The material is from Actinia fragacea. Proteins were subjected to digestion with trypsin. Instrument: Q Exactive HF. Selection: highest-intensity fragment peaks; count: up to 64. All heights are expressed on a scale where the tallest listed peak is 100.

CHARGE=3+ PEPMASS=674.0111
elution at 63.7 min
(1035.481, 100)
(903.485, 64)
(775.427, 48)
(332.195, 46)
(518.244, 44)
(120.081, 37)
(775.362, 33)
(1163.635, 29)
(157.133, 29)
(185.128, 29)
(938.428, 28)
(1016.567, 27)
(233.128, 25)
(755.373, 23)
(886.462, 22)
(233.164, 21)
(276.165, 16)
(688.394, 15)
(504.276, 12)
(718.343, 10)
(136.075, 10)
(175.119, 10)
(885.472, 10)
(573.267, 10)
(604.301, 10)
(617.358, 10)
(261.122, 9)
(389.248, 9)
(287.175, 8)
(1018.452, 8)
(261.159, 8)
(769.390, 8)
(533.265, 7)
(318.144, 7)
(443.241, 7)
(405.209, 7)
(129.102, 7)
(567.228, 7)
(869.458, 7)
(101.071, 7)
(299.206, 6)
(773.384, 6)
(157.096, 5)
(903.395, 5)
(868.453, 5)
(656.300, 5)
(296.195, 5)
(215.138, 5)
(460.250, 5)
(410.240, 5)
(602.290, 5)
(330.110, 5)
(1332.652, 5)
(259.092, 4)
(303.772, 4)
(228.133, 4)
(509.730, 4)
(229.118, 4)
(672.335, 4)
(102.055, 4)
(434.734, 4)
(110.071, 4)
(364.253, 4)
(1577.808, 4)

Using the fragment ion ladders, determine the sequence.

The neutral mass of the precursor (m/z 674.0111, 3+) is 2019.011 Da.

y series | from C-terminus | start H2O + H+ (19.018):
y1 175.119: +156.101 = R
y2 276.165: +101.046 = T
y3 405.209: +129.044 = E
y4 533.265: +128.056 = Q
y5 604.301: +71.036 = A
y6 718.343: +114.042 = N
y7 775.362: +57.019 = G
y8 938.428: +163.066 = Y
y9 1035.481: +97.053 = P
Last y ion to MH+: 984.54 = an open gap

b series from the N-terminal end, starting value H+ (1.007):
b 157.096: +156.089 = a gap consistent with R, or G + V
b 573.267: +416.171 = an open gap
b 672.335: +99.068 = V
b 773.384: +101.049 = T
b 886.462: +113.078 = L/I

Across the two ladders, b 886.462 to the complement of y 1035.481: 99.08 = V

These steps get as far as [156.089 Da][416.171 Da]VTLVPYGNAQETR, leaving the gaps open. L stands for leucine or isoleucine, which have the same mass.

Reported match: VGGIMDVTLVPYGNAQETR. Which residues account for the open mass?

VG accounts for the 156.089 gap (calc. 156.090).
GIMD accounts for the 416.171 gap (calc. 416.173).
Its calculated mass is 2019.010 Da, and the precursor gives 2019.011.

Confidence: 99%
Interpreted peaks: 175.119 -> y1, 276.165 -> y2, 405.209 -> y3, 533.265 -> y4, 604.301 -> y5, 718.343 -> y6, 775.362 -> y7, 938.428 -> y8, 1035.481 -> y9, 518.244 -> y9²⁺, 157.096 -> b2, 573.267 -> b6, 672.335 -> b7, 773.384 -> b8, 886.462 -> b9, 1018.452 -> y9-NH3, 509.730 -> y9-NH3²⁺, 755.373 -> b8-H2O, 868.453 -> b9-H2O, 129.102 -> a2, 228.133 -> internal GGI, 318.144 -> internal PYG, 101.071 -> Imm-Q, 102.055 -> Imm-E, 136.075 -> Imm-Y
Probably mixed in: AIFIQSAIDTLR (2+, m/z 674.39): 185.128 -> b2, 332.195 -> b3, 389.248 -> y3, 504.276 -> y4, 617.358 -> y5, 688.394 -> y6, 775.427 -> y7, 903.485 -> y8, 1016.567 -> y9, 1163.635 -> y10